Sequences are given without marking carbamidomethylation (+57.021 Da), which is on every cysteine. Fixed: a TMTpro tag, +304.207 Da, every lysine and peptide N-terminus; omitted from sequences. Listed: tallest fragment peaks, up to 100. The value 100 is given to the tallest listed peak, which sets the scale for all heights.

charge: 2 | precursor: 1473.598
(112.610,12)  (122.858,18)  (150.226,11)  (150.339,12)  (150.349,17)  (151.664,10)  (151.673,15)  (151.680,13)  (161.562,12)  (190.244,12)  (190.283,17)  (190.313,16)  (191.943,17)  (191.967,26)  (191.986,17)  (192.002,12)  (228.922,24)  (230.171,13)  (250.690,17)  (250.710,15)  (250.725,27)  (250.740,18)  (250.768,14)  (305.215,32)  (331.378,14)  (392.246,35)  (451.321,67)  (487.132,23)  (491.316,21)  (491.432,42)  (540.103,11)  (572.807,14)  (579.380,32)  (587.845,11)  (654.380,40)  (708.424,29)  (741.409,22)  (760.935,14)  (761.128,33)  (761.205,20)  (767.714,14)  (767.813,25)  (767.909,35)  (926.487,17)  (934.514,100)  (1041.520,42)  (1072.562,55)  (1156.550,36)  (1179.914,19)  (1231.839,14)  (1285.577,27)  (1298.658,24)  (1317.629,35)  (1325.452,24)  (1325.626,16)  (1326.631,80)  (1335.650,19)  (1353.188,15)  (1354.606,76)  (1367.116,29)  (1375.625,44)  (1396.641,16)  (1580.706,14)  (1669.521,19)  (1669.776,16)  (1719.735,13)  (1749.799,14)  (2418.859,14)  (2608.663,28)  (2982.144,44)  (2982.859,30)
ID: SVYSGQDDES(+79.97)PES(+79.97)S(+79.97)PEEQK [confident, 99%]
Chemical formula: C101[13C]14H181N24[15N]4O55P3
Calculated monoisotopic mass: 2945.1791 Da
Intensity explained: 34%
Backbone bonds with an ion: 12 of 18
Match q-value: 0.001
Protein: Ankyrin-2 (Ank2, Q8C8R3)
Protein positions: 3217-3235
Organism: Mus musculus
Measured neutral mass: 2945.181 Da
Order taken from the database: G5-Q6, S10-S14, P15-E16
Explained peaks: 305.215 (intact tag), 392.246 (b1), 451.321 (y1), 491.316 (b2), 579.380 (y2), 654.380 (b3), 708.424 (y3), 741.409 (b4), 926.487 (b6), 934.514 (y5), 1041.520 (b7), 1156.550 (b8), 1285.577 (b9), 1354.606 (b10-H3PO4), 1396.641 (y9-H3PO4), 1580.706 (b12-H3PO4)

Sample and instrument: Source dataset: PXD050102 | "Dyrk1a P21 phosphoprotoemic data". Species: Mus musculus. Conditions of this sample: material: whole brain; time: postnatal day 21; extract: phosphopeptide immunoaffinity enrichment. The digest was prepared with trypsin. Recorded with HCD fragmentation (instrument: Orbitrap Fusion).